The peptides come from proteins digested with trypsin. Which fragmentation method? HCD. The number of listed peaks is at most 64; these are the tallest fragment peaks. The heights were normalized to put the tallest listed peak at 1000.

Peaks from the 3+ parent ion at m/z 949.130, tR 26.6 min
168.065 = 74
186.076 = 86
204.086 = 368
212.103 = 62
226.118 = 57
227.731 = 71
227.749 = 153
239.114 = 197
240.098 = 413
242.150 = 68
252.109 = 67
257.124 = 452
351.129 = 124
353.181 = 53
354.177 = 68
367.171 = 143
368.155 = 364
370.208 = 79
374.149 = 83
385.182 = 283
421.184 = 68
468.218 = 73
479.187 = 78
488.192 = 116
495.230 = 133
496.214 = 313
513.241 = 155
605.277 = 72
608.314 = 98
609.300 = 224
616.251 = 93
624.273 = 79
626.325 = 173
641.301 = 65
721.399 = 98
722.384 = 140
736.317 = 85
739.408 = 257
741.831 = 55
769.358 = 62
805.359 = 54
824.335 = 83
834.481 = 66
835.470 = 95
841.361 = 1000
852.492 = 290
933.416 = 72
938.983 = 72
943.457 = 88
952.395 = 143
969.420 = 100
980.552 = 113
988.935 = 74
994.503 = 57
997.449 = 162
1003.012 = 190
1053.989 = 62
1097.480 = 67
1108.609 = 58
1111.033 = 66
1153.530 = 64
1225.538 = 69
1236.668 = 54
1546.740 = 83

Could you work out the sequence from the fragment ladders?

Precursor m/z 949.130 at 3+ works out to 2844.368 Da neutral mass.

y ions, from the C-terminus, starting at water plus a proton (19.018):
y(n) 374.149: +355.131 = a gap (residues unknown)
y(n) 488.192: +114.043 = N
y(n) 616.251: +128.059 = Q
y(n) 841.361: +225.110 = tentatively P + Q, order unknown
y(n) 969.420: +128.059 = Q
y(n) 1097.480: +128.060 = Q
y(n) 1225.538: +128.058 = Q
Last y ion to MH+: 1619.84 = a gap (residues unknown)

With a proton (1.007) as the starting point, the b ladder from the N-terminus reads:
b2 257.124: +256.117 = a mass that would fit Q + Q
b3 385.182: +128.058 = Q
b4 513.241: +128.059 = Q
b5 626.325: +113.084 = L/I
b6 739.408: +113.083 = L/I
b7 852.492: +113.084 = L/I
b8 980.552: +128.060 = Q
b9 1108.609: +128.057 = Q
b10 1236.668: +128.059 = Q

The complement of y 1225.538 lies 384.18 from b 1236.668: a gap (residues unknown)

Result: <gap 256.117>QQLLLQQQ<gap 384.18>QQQ<gap 225.110>QN<gap 355.131>, incomplete where a mass is shown. L = Leu or Ile.

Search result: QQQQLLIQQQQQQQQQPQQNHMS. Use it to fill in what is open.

QQ accounts for the 256.117 gap (calc. 256.117).
QQQ accounts for the 384.18 gap (calc. 384.176).
PQ accounts for the 225.110 gap (calc. 225.111).
HMS accounts for the 355.131 gap (calc. 355.131).
The whole peptide comes to 2844.369 Da, against 2844.368 measured.

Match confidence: 0.99
Explained peaks:
m/z 226.12: internal QP
m/z 239.11: b2-H2O
m/z 240.10: b2-NH3
m/z 242.15: internal QL
m/z 252.11: internal NH
m/z 257.12: b2
m/z 354.18: internal QQP
m/z 367.17: b3-H2O
m/z 368.16: b3-NH3
m/z 370.21: internal QQL
m/z 374.15: y3
m/z 385.18: b3
m/z 421.18: y7^2
m/z 468.22: internal PQQN
m/z 488.19: y4
m/z 495.23: b4-H2O
m/z 496.21: b4-NH3
m/z 513.24: b4
m/z 605.28: internal PQQNH
m/z 608.31: b5-H2O
m/z 609.30: b5-NH3
m/z 616.25: y5
m/z 626.33: b5
m/z 721.40: b6-H2O
m/z 722.38: b6-NH3
m/z 736.32: internal PQQNHM
m/z 739.41: b6
m/z 805.36: y13^2
m/z 824.34: y7-NH3
m/z 834.48: b7-H2O
m/z 835.47: b7-NH3
m/z 841.36: y7
m/z 852.49: b7
m/z 933.42: y15^2
m/z 943.46: p-NH3^3
m/z 952.40: y8-NH3
m/z 969.42: y8
m/z 980.55: b8
m/z 988.94: y16-NH3^2
m/z 997.45: y16^2
m/z 1053.99: y17^2
m/z 1097.48: y9
m/z 1108.61: b9
m/z 1225.54: y10
m/z 1236.67: b10